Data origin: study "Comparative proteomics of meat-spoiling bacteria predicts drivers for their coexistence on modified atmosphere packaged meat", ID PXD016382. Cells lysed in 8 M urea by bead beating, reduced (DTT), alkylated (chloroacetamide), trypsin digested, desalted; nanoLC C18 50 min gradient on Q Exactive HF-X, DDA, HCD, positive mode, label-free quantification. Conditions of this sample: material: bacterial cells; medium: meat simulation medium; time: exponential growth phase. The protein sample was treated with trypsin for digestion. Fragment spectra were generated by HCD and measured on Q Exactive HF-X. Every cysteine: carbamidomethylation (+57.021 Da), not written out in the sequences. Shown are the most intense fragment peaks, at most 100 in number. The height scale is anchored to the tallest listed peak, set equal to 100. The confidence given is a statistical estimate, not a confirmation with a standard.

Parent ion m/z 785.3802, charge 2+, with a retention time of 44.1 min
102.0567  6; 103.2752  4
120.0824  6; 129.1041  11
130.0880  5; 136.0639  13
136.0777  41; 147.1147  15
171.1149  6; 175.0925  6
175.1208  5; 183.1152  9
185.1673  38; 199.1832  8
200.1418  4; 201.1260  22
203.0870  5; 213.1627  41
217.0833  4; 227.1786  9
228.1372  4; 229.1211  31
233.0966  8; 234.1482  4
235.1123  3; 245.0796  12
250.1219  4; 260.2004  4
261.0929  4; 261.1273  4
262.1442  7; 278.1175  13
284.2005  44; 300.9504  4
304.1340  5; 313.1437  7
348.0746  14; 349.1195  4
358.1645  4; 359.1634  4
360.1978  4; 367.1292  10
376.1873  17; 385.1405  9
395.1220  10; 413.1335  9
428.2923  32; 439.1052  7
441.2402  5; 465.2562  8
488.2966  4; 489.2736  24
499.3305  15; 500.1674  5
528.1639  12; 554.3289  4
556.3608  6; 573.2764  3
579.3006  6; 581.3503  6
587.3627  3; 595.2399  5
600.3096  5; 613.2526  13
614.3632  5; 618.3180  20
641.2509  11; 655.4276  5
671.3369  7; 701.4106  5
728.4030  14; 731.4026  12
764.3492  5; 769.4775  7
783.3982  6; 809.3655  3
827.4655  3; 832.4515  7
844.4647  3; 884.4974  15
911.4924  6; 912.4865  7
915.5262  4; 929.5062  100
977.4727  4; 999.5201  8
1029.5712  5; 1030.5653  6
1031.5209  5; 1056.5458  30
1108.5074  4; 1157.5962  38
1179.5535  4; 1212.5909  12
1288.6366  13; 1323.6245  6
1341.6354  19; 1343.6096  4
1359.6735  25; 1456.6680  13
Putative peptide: LDEN[-17.0265]GEPTLELNDK
Probability: 0.70
Observed mass: 1568.746 Da
Peaks accounted for: 102.0567 [immonium E]; 129.1041 [y1-H2O]; 130.0880 [y1-NH3]; 147.1147 [y1]; 201.1260 [a2]; 229.1211 [b2]; 262.1442 [y2]; 358.1645 [b3]; 359.1634 [y3-NH3]; 376.1873 [y3]; 413.1335 [internal-EN[-17.0265]GE]; 441.2402 [internal-EPTL]; 465.2562 [y8++]; 489.2736 [y4]; 554.3289 [internal-PTLEL]; 600.3096 [y5-H2O]; 613.2526 [a6]; 618.3180 [y5]; 641.2509 [b6]; 731.4026 [y6]; 832.4515 [y7]; 911.4924 [y8-H2O]; 912.4865 [y8-NH3]; 929.5062 [y8]; 1212.5909 [y11]; 1323.6245 [y12-H2O]; 1341.6354 [y12]; 1456.6680 [y13]